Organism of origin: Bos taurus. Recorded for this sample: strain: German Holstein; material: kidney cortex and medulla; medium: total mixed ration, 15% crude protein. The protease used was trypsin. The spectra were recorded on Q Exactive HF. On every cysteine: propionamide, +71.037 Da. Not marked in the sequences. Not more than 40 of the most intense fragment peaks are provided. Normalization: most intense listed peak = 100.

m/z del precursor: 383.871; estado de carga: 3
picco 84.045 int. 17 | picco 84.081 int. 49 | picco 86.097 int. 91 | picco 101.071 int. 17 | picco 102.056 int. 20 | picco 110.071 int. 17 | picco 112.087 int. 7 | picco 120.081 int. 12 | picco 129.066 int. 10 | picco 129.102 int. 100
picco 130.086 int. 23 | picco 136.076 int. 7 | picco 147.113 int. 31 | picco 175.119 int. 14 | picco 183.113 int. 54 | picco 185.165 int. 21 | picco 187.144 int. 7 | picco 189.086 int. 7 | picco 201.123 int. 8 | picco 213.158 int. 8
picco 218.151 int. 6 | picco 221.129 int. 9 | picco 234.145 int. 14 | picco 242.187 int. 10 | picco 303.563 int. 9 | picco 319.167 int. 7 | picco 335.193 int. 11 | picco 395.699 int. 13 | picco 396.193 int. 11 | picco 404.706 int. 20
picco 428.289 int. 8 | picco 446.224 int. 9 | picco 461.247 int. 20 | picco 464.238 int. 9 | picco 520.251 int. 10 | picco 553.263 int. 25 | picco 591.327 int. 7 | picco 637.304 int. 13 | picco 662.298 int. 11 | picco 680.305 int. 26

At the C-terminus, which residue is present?
The residue is lysine (K).

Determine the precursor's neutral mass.
The expression (m/z − 1.00728) × 3 evaluates to 1148.591 Da.

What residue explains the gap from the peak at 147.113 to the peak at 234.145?
Here the gap is 87.032, a match for serine (S) with its residue mass of 87.032.

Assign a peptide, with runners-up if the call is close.
EVLKSEETSK (99%)

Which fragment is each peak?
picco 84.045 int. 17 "imm E-H2O" | picco 84.081 int. 49 "imm K-NH3" | picco 86.097 int. 91 "imm L/I" | picco 101.071 int. 17 "?" | picco 102.056 int. 20 "a1" | picco 110.071 int. 17 "?" | picco 112.087 int. 7 "?" | picco 120.081 int. 12 "?" | picco 129.066 int. 10 "?" | picco 129.102 int. 100 "y1-H2O"
picco 130.086 int. 23 "y1-NH3" | picco 136.076 int. 7 "?" | picco 147.113 int. 31 "y1" | picco 175.119 int. 14 "?" | picco 183.113 int. 54 "?" | picco 185.165 int. 21 "int(VL-CO)" | picco 187.144 int. 7 "?" | picco 189.086 int. 7 "int(TS)" | picco 201.123 int. 8 "a2" | picco 213.158 int. 8 "int(VL)"
picco 218.151 int. 6 "?" | picco 221.129 int. 9 "?" | picco 234.145 int. 14 "y2" | picco 242.187 int. 10 "int(LK)" | picco 303.563 int. 9 "?" | picco 319.167 int. 7 "?" | picco 335.193 int. 11 "y3" | picco 395.699 int. 13 "y7-H2O++" | picco 396.193 int. 11 "y7-NH3++" | picco 404.706 int. 20 "y7++"
picco 428.289 int. 8 "int(VLKS)" | picco 446.224 int. 9 "y4-H2O" | picco 461.247 int. 20 "y8++" | picco 464.238 int. 9 "y4" | picco 520.251 int. 10 "?" | picco 553.263 int. 25 "?" | picco 591.327 int. 7 "?" | picco 637.304 int. 13 "?" | picco 662.298 int. 11 "y6-H2O" | picco 680.305 int. 26 "y6"

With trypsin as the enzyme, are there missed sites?
Cleavage did not occur after K4; the total is 1.

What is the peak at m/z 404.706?
The peak at m/z 404.706 is assigned to y7++, which represents the last 7 residues (KSEETSK), charge 2+.